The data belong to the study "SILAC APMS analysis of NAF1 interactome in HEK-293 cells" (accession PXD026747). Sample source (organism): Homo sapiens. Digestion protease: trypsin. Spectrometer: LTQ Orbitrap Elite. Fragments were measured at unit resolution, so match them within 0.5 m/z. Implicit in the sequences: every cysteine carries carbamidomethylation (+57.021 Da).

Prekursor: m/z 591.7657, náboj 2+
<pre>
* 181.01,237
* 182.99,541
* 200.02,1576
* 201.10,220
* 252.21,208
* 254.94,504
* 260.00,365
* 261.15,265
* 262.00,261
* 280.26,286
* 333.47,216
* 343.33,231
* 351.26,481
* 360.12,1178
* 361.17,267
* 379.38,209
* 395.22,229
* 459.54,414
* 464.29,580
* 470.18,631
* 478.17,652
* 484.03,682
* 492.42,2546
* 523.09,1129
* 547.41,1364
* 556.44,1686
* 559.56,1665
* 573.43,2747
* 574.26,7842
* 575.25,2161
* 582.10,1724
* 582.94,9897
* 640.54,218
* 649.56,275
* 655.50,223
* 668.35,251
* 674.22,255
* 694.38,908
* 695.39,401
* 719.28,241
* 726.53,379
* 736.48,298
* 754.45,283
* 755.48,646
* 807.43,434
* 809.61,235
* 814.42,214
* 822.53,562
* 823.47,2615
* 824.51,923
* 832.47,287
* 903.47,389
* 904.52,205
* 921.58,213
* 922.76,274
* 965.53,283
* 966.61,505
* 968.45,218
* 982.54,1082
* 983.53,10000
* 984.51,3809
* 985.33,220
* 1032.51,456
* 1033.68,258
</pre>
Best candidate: AQCEDDLAEK[+4.0251]
Confidence: confident
Chemical formula: C46H71[2H]4N13O21S
Calculated mass: 1181.5172 Da
Error: -0.3 ppm
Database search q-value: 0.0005
Organism: Homo sapiens
What each peak is:
<pre>
* 181.01,237 ?
* 182.99,541 b2-NH3
* 200.02,1576 b2
* 201.10,220 ?
* 252.21,208 ?
* 254.94,504 ?
* 260.00,365 ?
* 261.15,265 ?
* 262.00,261 ?
* 280.26,286 y2
* 333.47,216 ?
* 343.33,231 ?
* 351.26,481 y3
* 360.12,1178 b3
* 361.17,267 b3 M+1
* 379.38,209 ?
* 395.22,229 ?
* 459.54,414 ?
* 464.29,580 y4
* 470.18,631 ?
* 478.17,652 ?
* 484.03,682 ?
* 492.42,2546 y8++
* 523.09,1129 ?
* 547.41,1364 y9-H2O++
* 556.44,1686 y9++
* 559.56,1665 ?
* 573.43,2747 ?
* 574.26,7842 ?
* 575.25,2161 ?
* 582.10,1724 ?
* 582.94,9897 prec-H2O++
* 640.54,218 ?
* 649.56,275 ?
* 655.50,223 ?
* 668.35,251 ?
* 674.22,255 ?
* 694.38,908 y6
* 695.39,401 y6 M+1
* 719.28,241 b6
* 726.53,379 ?
* 736.48,298 ?
* 754.45,283 ?
* 755.48,646 ?
* 807.43,434 ?
* 809.61,235 ?
* 814.42,214 ?
* 822.53,562 ?
* 823.47,2615 y7
* 824.51,923 y7 M+1
* 832.47,287 ?
* 903.47,389 b8
* 904.52,205 b8 M+1
* 921.58,213 ?
* 922.76,274 ?
* 965.53,283 ?
* 966.61,505 ?
* 968.45,218 ?
* 982.54,1082 ?
* 983.53,10000 y8
* 984.51,3809 y8 M+1
* 985.33,220 ?
* 1032.51,456 b9
* 1033.68,258 b9 M+1
</pre>